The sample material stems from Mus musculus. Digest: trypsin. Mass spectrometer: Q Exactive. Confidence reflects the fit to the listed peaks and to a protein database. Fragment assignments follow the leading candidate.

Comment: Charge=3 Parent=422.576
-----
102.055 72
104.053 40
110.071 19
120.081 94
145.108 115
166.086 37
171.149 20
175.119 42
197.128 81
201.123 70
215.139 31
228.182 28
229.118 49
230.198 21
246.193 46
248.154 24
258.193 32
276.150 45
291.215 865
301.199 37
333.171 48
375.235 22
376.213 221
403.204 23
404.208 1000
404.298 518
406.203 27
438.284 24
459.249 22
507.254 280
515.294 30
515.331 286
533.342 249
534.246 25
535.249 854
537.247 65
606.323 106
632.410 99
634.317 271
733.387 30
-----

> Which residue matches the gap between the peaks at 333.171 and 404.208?
The difference is 71.037, which corresponds to alanine (A), residue mass 71.037.

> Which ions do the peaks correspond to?
ion	m/z
y(1) +K[iTRAQ4plex]	291.215
y(2) +L	404.298
y(3) +E	533.342
y(4) +V	632.410
b(1) +[iTRAQ4plex]-M	276.150
b(2) +G	333.171
b(3) +A	404.208
b(4) +M	535.249
b(5) +V	634.317
b(6) +V	733.387
y(3)-H2O	515.331
a(1)	248.154
a(3)	376.213
a(4)	507.254
a(5)	606.323
VE-CO internal	201.123
VE internal	229.118
imm. E	102.055
imm. M	104.053
whole tag	145.108

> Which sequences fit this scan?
{"[iTRAQ4plex]-MGAMVVELK[iTRAQ4plex]": "99%"}

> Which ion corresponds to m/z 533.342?
The peak at m/z 533.342 is the ion y(3), which here means the last 3 residues (ELK), charge 1+.

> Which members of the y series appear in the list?
y1, y2, y3 and y4.

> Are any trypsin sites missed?
The peptide contains none.

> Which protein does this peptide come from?
Epididymal-specific lipocalin-5 (Lcn5, A2AJB7), residues 65 to 73.